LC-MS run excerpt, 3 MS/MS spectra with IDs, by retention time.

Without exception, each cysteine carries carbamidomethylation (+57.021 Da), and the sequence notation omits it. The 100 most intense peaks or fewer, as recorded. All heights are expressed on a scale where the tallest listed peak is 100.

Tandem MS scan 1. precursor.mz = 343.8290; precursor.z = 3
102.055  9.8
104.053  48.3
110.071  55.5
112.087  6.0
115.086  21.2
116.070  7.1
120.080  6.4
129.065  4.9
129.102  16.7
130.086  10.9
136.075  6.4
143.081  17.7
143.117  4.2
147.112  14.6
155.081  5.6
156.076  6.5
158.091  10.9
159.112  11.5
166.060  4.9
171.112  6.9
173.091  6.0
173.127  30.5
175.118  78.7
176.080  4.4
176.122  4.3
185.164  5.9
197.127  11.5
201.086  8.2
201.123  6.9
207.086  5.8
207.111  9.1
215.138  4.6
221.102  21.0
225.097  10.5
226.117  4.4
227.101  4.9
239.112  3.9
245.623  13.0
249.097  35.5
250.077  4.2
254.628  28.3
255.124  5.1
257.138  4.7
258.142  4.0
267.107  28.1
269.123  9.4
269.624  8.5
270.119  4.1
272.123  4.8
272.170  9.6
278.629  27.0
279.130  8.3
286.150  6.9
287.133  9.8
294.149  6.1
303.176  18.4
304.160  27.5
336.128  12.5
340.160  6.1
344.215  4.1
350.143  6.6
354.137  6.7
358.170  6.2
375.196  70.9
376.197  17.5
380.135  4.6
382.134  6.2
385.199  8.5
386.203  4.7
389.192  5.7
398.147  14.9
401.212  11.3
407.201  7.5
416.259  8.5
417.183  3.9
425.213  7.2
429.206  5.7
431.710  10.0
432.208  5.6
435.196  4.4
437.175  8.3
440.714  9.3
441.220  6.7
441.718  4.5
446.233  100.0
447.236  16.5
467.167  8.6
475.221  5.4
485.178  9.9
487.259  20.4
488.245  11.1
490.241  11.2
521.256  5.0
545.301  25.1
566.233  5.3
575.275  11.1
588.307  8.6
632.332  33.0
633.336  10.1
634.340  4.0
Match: MEHSVAAER
Confidence: confident, 99%
Theoretical neutral mass: 1028.4709 Da
Protein: Acyl-coenzyme A thioesterase 11 (ACOT11, Q8WXI4)
Species: Homo sapiens
Peak labels: 446.23 [y(4)], 175.12 [y(1)], 375.20 [y(3)], 110.07 [immonium H], 104.05 [immonium M], 249.10 [int. EH-H2O], 632.33 [y(6)], 267.11 [int. EH], 304.16 [y(2)], 545.30 [y(5)], 115.09 [int. AA-CO], 143.08 [int. AA], 376.20 [y(3) isotope], 447.24 [y(4) isotope], 398.15 [b(3)], 336.13 [int. EHS-H2O], 158.09 [y(1)-NH3], 225.10 [int. HS], 633.34 [y(6) isotope], 485.18 [b(4)], 287.13 [y(2)-NH3], 102.06 [immonium E], 440.71 [y(8)-H2O^2], 467.17 [b(4)-H2O], 385.20 [y(7)^2], 201.09 [int. AE], 286.15 [y(2)-H2O], 171.11 [int. VA], 441.22 [y(8)-H2O^2 isotope], 354.14 [int. EHS], 358.17 [y(3)-NH3], 173.09 [int. AE-CO], 112.09 [immonium R-NH3], 207.09 [int. HS-H2O], 429.21 [y(4)-NH3], 566.23 [b(5)-H2O], 272.12 [int. AAE], 380.14 [b(3)-H2O], 441.72 [y(8)-H2O^2 2nd isotope], 176.12 [y(1) isotope], 143.12 [int. VA-CO], 634.34 [y(6) 2nd isotope], 258.14 [int. SVA], 239.11 [int. EH-CO]

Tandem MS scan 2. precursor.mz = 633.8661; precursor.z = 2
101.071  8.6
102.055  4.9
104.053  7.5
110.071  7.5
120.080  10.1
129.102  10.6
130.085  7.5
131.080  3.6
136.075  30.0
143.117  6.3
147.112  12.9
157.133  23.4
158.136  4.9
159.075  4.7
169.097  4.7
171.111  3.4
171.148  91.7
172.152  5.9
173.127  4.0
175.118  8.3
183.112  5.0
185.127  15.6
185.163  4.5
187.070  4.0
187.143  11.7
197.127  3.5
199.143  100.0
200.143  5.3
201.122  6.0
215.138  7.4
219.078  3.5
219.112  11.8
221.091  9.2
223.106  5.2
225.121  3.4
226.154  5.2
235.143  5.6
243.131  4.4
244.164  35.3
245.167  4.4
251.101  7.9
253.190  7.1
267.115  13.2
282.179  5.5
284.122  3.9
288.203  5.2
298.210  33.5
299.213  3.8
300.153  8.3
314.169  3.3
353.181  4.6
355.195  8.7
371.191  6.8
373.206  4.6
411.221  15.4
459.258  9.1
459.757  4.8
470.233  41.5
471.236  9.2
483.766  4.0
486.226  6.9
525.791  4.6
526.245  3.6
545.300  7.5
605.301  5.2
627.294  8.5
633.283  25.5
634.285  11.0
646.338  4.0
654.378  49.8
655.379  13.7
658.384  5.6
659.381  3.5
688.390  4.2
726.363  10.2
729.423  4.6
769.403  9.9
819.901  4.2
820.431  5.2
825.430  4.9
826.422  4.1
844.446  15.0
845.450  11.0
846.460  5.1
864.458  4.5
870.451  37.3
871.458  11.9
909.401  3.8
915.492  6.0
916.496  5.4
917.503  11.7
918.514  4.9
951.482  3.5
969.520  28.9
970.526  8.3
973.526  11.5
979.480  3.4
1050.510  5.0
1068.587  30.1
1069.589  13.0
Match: VVVVTDPALEPK
Confidence: confident, 99%
Theoretical neutral mass: 1265.7231 Da
Protein: ATP-dependent RNA helicase homolog DQX1 (DQX1, Q8TE96)
Species: Homo sapiens
Peak labels: 199.14 [b(2)], 171.15 [a(2)], 654.38 [y(6)], 870.45 [y(8)], 244.16 [y(2)], 298.21 [b(3)], 1068.59 [y(10)], 969.52 [y(9)], 157.13 [int. AL-CO], 185.13 [int. AL], 411.22 [int. PALE], 655.38 [y(6) isotope], 1069.59 [y(10) isotope], 147.11 [y(1)], 871.46 [y(8) isotope], 129.10 [y(1)-H2O], 769.40 [y(7)], 355.20 [y(3)-H2O], 970.53 [y(9) isotope], 130.09 [y(1)-NH3], 215.14 [int. LE-CO], 201.12 [int. VT], 172.15 [a(2) isotope], 282.18 [int. PAL], 226.15 [y(2)-H2O], 183.11 [int. VT-H2O], 102.06 [immonium E], 158.14 [int. AL-CO isotope], 169.10 [int. PA], 373.21 [y(3)], 525.79 [y(10)-H2O^2], 243.13 [int. LE], 245.17 [y(2) isotope], 173.13 [int. VT-CO], 284.12 [int. DPA], 299.21 [b(3) isotope], 225.12 [int. LE-H2O], 314.17 [int. ALE]

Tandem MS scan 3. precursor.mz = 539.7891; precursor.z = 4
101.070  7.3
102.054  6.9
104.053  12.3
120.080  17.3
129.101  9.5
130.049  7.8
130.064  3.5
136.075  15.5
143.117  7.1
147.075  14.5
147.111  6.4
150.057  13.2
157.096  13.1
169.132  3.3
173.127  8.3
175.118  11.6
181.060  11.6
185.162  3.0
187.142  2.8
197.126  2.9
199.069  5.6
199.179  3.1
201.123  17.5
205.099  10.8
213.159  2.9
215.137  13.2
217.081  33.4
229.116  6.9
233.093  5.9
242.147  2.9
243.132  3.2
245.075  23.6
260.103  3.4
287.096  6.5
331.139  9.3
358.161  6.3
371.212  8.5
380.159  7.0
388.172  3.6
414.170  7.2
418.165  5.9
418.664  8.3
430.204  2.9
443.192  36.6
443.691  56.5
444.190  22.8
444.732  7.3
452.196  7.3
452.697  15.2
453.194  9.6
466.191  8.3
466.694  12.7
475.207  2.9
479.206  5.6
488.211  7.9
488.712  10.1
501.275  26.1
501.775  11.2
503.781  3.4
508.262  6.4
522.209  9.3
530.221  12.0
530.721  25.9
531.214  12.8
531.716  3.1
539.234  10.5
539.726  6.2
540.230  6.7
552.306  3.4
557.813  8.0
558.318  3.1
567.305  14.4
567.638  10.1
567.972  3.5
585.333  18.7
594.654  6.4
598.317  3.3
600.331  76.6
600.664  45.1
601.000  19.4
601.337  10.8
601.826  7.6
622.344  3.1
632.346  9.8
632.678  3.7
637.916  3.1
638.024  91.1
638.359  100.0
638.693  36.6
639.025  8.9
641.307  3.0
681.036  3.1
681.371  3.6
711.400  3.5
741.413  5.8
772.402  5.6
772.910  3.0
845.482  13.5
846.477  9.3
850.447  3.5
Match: DEIVRLNDSILQATEQRR
Confidence: confident, 99%
Theoretical neutral mass: 2155.1345 Da
Protein: Desmoplakin (DSP, P15924)
Species: Homo sapiens
Peak labels: 638.36 [y(16)^3 isotope], 638.02 [y(16)^3], 600.33 [y(15)^3], 600.66 [y(15)^3 isotope], 638.69 [y(16)^3 2nd isotope], 217.08 [a(2)], 501.28 [y(8)^2], 245.08 [b(2)], 601.00 [y(15)^3 2nd isotope], 567.31 [y(14)^3], 175.12 [y(1)], 501.78 [y(8)^2 isotope], 601.34 [y(15)^3 3rd isotope], 567.64 [y(14)^3 isotope], 639.03 [y(16)^3 3rd isotope], 557.81 [y(9)^2], 101.07 [immonium Q], 444.73 [y(7)^2], 102.05 [immonium E], 358.16 [b(3)], 772.40 [y(13)^2], 681.37 [y(17)^3 isotope], 567.97 [y(14)^3 2nd isotope], 850.45 [y(14)^2], 681.04 [y(17)^3], 558.32 [y(9)^2 isotope], 772.91 [y(13)^2 isotope]

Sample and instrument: The sample was taken from Homo sapiens. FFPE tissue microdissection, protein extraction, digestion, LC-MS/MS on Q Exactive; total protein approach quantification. Sample details: material: colorectal tissue, microdissected cells (FFPE); clinical group: adenoma. Protein cleavage by trypsin. Fragmentation technique: HCD.